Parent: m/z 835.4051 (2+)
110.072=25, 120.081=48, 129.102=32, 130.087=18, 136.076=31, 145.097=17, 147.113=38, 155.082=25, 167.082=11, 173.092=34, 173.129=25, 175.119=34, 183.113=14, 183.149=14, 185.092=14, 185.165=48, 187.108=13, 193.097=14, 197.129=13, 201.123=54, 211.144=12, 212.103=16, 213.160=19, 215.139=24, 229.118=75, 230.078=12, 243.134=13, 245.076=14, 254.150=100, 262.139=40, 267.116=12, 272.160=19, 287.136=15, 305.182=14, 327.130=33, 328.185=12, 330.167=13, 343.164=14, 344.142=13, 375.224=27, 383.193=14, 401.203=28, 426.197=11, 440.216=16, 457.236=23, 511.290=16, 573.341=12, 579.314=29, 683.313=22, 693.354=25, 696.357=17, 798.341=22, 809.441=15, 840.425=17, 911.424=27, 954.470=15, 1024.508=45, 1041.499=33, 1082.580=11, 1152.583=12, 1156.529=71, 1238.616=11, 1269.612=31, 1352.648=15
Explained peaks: 147.113: y1, 262.139: y2, 375.224: y3, 579.314: y5, 693.354: y6, 840.425: y7, 954.470: y8, 1041.499: y9, 1156.529: y10, 1269.612: y11, 173.092: b2, 272.160: b3, 401.203: b4, 129.102: y1-H2O, 130.087: y1-NH3, 155.082: b2-H2O, 254.150: b3-H2O, 383.193: b4-H2O, 145.097: a2, 173.129: int. TV-CO, 183.113: int. TV-H2O, 201.123: int. TV, 215.139: int. EL-CO, 229.118: int. VE, 243.134: int. EL, 330.167: int. TVE, 120.081: Imm-F
Best candidate: ATVELDSNFNGFLDK, 0.99
Modified residues: none | Calculated mass: 1668.7995 Da | Matched intensity: 56% | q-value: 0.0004 | Precursor neutral mass: 1668.796 Da | Order not shown by the fragments: A1-T2, G11-F12

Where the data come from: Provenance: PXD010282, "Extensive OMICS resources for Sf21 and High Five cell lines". Species listed for the study: Spodoptera frugiperda and Trichoplusia ni. Peptides were generated by digestion with trypsin. Multiply charged fragments may be listed at their singly charged m/z, since the data were charge-deconvoluted.